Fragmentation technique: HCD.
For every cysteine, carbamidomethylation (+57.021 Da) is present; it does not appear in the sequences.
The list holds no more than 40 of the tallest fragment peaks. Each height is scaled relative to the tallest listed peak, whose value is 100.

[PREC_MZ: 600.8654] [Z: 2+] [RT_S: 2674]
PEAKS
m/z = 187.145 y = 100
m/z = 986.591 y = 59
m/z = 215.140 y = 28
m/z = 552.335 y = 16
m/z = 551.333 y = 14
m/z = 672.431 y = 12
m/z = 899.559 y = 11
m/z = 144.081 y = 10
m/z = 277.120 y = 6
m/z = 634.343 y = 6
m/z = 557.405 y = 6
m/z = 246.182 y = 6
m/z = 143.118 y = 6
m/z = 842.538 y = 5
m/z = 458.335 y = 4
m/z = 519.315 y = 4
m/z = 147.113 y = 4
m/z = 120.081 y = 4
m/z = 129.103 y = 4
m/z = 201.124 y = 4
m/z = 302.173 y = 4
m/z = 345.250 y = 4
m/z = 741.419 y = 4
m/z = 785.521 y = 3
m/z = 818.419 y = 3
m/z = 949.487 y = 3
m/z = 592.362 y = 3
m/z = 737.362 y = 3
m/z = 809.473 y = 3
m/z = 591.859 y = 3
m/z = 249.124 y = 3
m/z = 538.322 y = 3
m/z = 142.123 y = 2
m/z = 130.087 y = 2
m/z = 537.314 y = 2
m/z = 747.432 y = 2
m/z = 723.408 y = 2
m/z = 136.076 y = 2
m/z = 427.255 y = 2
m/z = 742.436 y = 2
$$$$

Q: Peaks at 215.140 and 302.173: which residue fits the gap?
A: The step is 87.033; serine (S) has residue mass 87.032 and matches it.

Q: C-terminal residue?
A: It is lysine (K).

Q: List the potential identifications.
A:
1. TLSGGIDVLVVK (0.99)

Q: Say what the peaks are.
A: 129.103 [y1-H2O] | 130.087 [y1-NH3] | 147.113 [y1] | 187.145 [a2] | 201.124 [internal LS] | 215.140 [b2] | 246.182 [y2] | 302.173 [b3] | 345.250 [y3] | 427.255 [internal DVLV] | 458.335 [y4] | 557.405 [y5] | 591.859 [parent-H2O^2] | 592.362 [parent-H2O^2 M+1] | 672.431 [y6] | 785.521 [y7] | 842.538 [y8] | 899.559 [y9] | 986.591 [y10]